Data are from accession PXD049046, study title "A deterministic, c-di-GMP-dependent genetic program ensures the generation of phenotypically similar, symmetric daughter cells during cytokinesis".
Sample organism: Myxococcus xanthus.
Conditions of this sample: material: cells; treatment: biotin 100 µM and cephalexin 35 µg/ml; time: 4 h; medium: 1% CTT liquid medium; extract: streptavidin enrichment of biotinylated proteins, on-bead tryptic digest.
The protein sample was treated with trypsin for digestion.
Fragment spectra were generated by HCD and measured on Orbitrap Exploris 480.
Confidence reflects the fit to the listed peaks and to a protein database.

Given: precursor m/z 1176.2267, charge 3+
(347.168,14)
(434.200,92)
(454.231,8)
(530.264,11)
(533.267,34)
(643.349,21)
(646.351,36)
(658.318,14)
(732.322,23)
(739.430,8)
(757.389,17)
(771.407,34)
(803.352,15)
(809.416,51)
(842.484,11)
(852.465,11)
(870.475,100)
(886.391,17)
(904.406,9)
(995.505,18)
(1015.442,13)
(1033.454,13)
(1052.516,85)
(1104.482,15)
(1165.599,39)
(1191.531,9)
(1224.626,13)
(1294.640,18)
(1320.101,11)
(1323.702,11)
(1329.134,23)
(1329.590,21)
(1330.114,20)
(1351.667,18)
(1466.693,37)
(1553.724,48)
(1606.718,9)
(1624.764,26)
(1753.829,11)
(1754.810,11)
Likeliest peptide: LVMEGIQVPAGEVYDATEASN(deam)GELGWYLVSDGR [0.99]
Modified residues: deamidation on N21
Molecular formula: C155H236N38O54S
Error: -0.8 ppm
Matched intensity: 73%
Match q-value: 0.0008
Protein: NADH-quinone oxidoreductase subunit D (nuoD, Q1D8S7)
Species: Myxococcus xanthus
Fragment annotation: 870.475 = b8, 434.200 = y4, 1052.516 = y9, 809.416 = y7, 1553.724 = y14, 1165.599 = y10, 1466.693 = y13, 646.351 = y6, 533.267 = y5, 771.407 = b7, 1624.764 = y15, 643.349 = b6, 1294.640 = y11, 1351.667 = y12, 347.168 = y3, 1224.626 = b12, 842.484 = a8, 1323.702 = b13, 530.264 = b5, 852.465 = b8-H2O, 1320.101 = y25-H2O 2+, 454.231 = internal-PAGEV